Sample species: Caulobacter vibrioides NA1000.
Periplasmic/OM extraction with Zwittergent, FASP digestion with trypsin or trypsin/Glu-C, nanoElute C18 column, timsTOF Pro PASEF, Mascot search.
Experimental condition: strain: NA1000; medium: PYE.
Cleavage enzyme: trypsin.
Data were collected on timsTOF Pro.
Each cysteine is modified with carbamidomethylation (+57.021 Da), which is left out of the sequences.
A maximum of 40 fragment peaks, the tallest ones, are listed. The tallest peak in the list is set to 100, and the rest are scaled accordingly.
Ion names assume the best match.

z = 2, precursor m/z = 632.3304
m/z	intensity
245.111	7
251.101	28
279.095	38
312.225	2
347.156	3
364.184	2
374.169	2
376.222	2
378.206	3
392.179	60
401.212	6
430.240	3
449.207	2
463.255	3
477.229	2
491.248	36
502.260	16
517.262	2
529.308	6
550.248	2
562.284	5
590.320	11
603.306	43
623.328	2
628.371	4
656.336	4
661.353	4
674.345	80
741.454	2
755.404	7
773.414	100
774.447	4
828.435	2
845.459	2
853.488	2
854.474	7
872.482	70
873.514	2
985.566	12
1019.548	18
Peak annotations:
m/z 245.111: y2 +PE
m/z 401.212: y3 +R
m/z 502.260: y4 +T
m/z 603.306: y5 +T
m/z 674.345: y6 +A
m/z 773.414: y7 +V
m/z 872.482: y8 +V
m/z 985.566: y9 +I
m/z 279.095: b2 +DY
m/z 392.179: b3 +I
m/z 491.248: b4 +V
m/z 590.320: b5 +V
m/z 661.353: b6 +A
m/z 1019.548: b9 +TTR
m/z 656.336: y6-H2O
m/z 755.404: y7-H2O
m/z 378.206: y7-H2O^2+
m/z 854.474: y8-H2O
m/z 374.169: b3-H2O
m/z 251.101: a2
m/z 364.184: a3
m/z 463.255: a4
m/z 623.328: p-H2O^2+
m/z 312.225: internal IVV
m/z 376.222: internal YIV
m/z 430.240: internal ATTR
Match: DYIVVATTRPE
Certainty: 99%
Competing matches: -
Theoretical neutral mass: 1262.6507 Da
Mass error: -3.5 ppm
Explained intensity: 93%
Bonds covered: 8 of 10
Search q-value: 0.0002
Source protein: Valine--tRNA ligase (valS, Q9A8N3)
Position in protein: 230-240
Species: Caulobacter vibrioides
Specificity: one end was not made by the enzyme